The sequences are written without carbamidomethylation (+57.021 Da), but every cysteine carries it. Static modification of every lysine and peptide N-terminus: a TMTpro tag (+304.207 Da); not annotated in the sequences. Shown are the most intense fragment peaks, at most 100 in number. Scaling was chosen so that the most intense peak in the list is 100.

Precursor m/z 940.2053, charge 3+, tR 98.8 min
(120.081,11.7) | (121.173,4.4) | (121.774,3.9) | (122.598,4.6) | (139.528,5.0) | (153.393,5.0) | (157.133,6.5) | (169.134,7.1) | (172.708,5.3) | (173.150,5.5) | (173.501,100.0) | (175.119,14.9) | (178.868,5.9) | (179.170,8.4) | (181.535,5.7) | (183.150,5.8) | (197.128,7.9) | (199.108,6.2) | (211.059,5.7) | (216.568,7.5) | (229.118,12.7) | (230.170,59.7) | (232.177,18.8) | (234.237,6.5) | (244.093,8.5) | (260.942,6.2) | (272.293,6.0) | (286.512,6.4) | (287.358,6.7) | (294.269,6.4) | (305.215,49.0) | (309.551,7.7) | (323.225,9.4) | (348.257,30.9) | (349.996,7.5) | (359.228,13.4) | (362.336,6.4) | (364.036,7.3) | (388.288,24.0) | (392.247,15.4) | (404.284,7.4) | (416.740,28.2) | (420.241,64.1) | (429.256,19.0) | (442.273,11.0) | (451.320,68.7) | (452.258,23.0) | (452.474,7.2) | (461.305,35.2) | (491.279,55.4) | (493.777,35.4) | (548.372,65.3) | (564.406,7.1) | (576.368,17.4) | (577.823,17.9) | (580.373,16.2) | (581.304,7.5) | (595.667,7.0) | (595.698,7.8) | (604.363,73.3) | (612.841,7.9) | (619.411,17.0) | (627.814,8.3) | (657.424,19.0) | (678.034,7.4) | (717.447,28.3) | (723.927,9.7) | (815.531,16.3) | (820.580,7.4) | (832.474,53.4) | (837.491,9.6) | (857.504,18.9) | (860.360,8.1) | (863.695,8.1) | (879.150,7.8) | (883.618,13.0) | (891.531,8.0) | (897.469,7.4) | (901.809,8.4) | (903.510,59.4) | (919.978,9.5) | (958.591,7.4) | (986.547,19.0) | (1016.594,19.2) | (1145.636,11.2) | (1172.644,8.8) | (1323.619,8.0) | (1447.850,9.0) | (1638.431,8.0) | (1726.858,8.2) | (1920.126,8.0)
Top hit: DAILDALENLTADEFKK
Estimated confidence: very strong, 99%
Molecular formula: C108[13C]21H211N23[15N]6O39
Bond coverage: 12 of 16
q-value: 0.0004
From protein: Apoptosis-associated speck-like protein containing a CARD (Pycard, Q8CHK8)
Residues: 6-22
Precursor neutral mass: 2817.594 Da
Explained peaks: y1 (451.320); y2 (883.618); y4^2 (580.373); y7^2 (723.927); y9^2 (837.491); b1 (420.241); b2 (491.279); b3 (604.363); b4 (717.447); b5 (832.474); b6 (903.510); b7 (1016.594); b8 (1145.636); a1 (392.247); a3 (576.368); imm F (120.081); cleaved tag (305.215)

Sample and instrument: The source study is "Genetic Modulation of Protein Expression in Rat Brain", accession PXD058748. Derived from Rattus norvegicus. Sample details: material: whole brain. Digestion of the proteins employed trypsin. The spectra come from Orbitrap Fusion, and fragmentation was by HCD.